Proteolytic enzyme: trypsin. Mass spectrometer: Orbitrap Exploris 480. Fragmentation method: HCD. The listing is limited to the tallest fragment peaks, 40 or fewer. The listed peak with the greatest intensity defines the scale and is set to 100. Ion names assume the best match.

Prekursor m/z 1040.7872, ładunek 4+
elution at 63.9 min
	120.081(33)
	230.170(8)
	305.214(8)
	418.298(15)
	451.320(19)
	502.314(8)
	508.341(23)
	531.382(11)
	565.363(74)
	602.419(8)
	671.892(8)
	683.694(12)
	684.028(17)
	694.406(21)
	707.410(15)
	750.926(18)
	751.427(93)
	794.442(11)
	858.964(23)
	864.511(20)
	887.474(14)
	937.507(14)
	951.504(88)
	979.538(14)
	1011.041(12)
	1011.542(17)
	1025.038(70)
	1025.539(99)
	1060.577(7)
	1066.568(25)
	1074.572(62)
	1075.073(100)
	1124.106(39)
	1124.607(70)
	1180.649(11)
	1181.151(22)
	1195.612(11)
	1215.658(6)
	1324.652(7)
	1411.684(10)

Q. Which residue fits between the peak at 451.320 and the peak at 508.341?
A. Delta = 57.021; match: glycine (G) (residue mass 57.021).

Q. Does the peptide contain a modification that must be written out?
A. Yes, modified as follows: a TMTpro tag on the N-terminus and a TMTpro tag on K35.

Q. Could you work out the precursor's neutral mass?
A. 4159.120 Da, the result of (m/z minus 1.00728) times 4.

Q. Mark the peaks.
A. {"y1 +K(+304.21)": 451.320, "y2 +G": 508.341, "y3 +G": 565.363, "y4 +E": 694.406, "y5 +G": 751.427, "y6 +L": 864.511, "y7 +D": 979.538, "y8 +S": 1066.568, "y9 +E": 1195.612, "y10 +E": 1324.652, "y11 +S": 1411.684, "b1 +(+304.21)-L": 418.298, "b2 +I": 531.382, "b3 +A": 602.419, "b7^2": 502.314, "b10^2 +PNQ": 671.892, "b11^2 +A": 707.410, "b12^2 +S": 750.926, "b13^2 +S": 794.442, "b14^2 +E": 858.964, "b15^2 +G": 887.474, "b16^2 +Q": 951.504, "b17^2 +F": 1025.038, "b18^2 +V": 1074.572, "b19^2 +V": 1124.106, "b20^2 +L": 1180.649, "b21-NH3^2": 1215.658, "F immonium": 120.081, "cleaved tag": 305.214, "b17^2 isotope": 1025.539, "b18^2 isotope": 1075.073, "b19^2 isotope": 1124.607, "b20^2 isotope": 1181.151}

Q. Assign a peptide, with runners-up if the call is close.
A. (+304.21)-LIAASSRPNQASSEGQFVVLSSSQSEESDLGEGGK(+304.21) - high

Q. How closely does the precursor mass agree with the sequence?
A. Theoretical m/z = 1040.7864, thus error = +0.7 ppm.

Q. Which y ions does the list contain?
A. y1, y2, y3, y4, y5, y6, y7, y8, y9, y10 and y11.